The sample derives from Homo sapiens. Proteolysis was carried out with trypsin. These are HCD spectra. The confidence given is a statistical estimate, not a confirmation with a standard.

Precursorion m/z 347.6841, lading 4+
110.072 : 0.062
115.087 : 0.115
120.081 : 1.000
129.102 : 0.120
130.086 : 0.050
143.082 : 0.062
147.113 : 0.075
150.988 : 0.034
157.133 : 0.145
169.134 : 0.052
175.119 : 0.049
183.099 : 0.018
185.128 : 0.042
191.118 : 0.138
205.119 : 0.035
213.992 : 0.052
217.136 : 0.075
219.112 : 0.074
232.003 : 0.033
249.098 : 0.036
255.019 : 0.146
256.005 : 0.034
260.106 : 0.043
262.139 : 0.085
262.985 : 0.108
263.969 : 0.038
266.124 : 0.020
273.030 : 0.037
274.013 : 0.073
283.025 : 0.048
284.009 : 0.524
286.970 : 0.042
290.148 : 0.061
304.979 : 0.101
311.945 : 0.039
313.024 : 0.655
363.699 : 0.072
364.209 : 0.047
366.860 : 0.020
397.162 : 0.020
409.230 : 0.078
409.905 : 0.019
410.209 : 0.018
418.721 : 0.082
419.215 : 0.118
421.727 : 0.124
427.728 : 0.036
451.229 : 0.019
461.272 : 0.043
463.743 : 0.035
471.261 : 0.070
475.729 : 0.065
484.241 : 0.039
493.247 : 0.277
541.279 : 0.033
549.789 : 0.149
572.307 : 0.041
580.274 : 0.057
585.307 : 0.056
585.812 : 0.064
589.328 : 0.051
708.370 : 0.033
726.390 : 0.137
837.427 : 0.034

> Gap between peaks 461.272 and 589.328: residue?
For a gap of 128.056, the match is glutamine (Q), with residue mass 128.059.

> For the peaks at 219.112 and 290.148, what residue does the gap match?
The difference is 71.036, which corresponds to alanine (A), residue mass 71.037.

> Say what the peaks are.
- y1+ +K, 147.113
- y2+ +D, 262.139
- y4+ +AK, 461.272
- y5+ +Q, 589.328
- y6+ +H, 726.390
- y6++, 363.699
- y7++ +Q, 427.728
- y8++ +M, 493.247
- y9++ +L, 549.789
- y9+++, 366.860
- y10++ +A, 585.307
- b2+ +FA, 219.112
- b3+ +A, 290.148
- y1-H2O+, 129.102
- y1-NH3+, 130.086
- y5-NH3+, 572.307
- y6-H2O+, 708.370
- y7-NH3+, 837.427
- y7-H2O++, 418.721
- y7-NH3++, 419.215
- y8-H2O++, 484.241
- y9-NH3++, 541.279
- a2+, 191.118
- internal-AA-CO, 115.087
- internal-AA, 143.082
- internal-AL-CO, 157.133
- internal-AL, 185.128
- internal-MQ, 260.106
- internal-QH, 266.124
- internal-MQH, 397.162
- immonium H, 110.072
- immonium F, 120.081
- y10++ iso1, 585.812

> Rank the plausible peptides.
FAALMQHQAKDK, probability 99%

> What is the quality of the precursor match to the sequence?
Error -0.4 ppm vs. calculated m/z 347.6842.

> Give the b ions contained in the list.
b2 and b3.

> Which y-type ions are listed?
y1, y2, y4, y5, y6, y7, y8, y9 and y10.

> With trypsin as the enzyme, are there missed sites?
Count: 1. Location: after K10.